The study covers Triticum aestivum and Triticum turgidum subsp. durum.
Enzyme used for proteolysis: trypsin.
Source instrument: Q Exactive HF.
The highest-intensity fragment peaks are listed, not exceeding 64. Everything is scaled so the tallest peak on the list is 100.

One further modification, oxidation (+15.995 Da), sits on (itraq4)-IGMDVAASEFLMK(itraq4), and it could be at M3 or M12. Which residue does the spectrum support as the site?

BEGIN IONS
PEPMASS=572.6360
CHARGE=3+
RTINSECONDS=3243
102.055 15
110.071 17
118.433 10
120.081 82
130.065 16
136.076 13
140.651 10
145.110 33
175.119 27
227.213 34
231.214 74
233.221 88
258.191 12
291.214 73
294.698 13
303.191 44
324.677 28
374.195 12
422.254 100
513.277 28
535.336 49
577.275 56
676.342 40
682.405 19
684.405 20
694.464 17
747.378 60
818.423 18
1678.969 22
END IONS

The modification is placed on M3, which gives (itraq4)-IGM(ox)DVAASEFLMK(itraq4). y2 at 422.254, b4 at 577.275 and b6 at 747.378 can be explained by M3 but not by M12.

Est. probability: 0.99
Marked peaks: 102.06 = immonium E | 120.08 = immonium F | 145.11 = tag ion | 258.19 = b1 | 291.21 = y1 | 422.25 = y2 | 513.28 = b4-64 | 535.34 = y3 | 577.28 = b4 | 676.34 = b5 | 682.41 = y4 | 747.38 = b6 | 818.42 = b7